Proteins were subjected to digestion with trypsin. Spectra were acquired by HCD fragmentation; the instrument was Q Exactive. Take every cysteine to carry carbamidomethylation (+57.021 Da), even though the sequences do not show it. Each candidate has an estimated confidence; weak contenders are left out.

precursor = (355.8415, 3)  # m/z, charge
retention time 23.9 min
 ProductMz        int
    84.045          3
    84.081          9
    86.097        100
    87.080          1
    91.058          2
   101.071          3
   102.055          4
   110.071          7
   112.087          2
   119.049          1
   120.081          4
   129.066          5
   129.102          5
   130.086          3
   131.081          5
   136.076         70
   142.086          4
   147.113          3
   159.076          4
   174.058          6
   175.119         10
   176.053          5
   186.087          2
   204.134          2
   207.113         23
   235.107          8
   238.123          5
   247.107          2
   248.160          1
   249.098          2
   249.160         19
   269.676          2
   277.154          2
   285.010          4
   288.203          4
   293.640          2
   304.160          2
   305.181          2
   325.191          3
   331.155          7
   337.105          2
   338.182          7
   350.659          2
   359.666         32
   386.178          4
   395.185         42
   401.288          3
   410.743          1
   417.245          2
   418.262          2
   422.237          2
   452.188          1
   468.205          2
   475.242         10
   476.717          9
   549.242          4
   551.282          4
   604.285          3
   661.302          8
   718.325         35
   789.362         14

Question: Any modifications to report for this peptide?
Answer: No modification to report.

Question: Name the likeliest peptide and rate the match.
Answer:
* IYAGGEHYR: 0.99

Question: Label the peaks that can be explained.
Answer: 175.119 is y_1; 338.182 is y_2; 475.242 is y_3; 238.123 is y_3^2; 604.285 is y_4; 661.302 is y_5; 331.155 is y_5^2; 718.325 is y_6; 359.666 is y_6^2; 789.362 is y_7; 395.185 is y_7^2; 476.717 is y_8^2; 277.154 is b_2; 293.640 is y_4-18^2; 350.659 is y_6-18^2; 386.178 is y_7-18^2; 468.205 is y_8-17^2; 249.160 is a_2; 101.071 is internal-AG-28; 129.066 is internal-AG; 186.087 is internal-AGG; 207.113 is internal-YA-28; 235.107 is internal-YA; 84.045 is E-18 immonium; 86.097 is L/I immonium; 102.055 is E immonium; 110.071 is H immonium; 112.087 is R-17 immonium; 136.076 is Y immonium